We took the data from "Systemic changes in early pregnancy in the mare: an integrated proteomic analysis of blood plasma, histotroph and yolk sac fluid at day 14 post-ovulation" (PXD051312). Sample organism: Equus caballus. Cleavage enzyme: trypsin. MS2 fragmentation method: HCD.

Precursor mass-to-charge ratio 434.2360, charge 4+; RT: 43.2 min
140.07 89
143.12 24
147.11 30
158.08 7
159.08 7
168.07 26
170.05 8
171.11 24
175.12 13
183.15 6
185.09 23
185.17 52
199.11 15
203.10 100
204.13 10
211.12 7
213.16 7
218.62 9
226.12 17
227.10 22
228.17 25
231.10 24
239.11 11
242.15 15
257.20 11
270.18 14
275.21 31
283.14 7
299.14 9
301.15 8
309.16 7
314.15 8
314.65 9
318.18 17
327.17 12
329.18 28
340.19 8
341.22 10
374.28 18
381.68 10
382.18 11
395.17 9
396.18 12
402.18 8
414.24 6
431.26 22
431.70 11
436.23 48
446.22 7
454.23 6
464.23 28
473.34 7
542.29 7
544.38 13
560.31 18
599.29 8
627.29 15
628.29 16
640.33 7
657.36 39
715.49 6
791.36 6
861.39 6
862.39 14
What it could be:
1) TEPQTHYYAVAVVKK [90%]
Modified residues: none | Elemental formula: C80H124N20O23 | Monoisotopic mass: 1732.9148 Da | Explained intensity: 31% | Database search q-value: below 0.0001 | Neutral mass: 1732.915 Da
Fragment annotation: 147.11 y(1); 275.21 y(2); 374.28 y(3); 473.34 y(4); 544.38 y(5); 231.10 b(2); 257.20 y(2)-H2O; 203.10 a(2); 242.15 int AVA; 270.18 int VAV; 309.16 int PQT-H2O; 327.17 int PQT; 341.22 int AVAV; 402.18 int THY; 464.23 int PQTH; 627.29 int PQTHY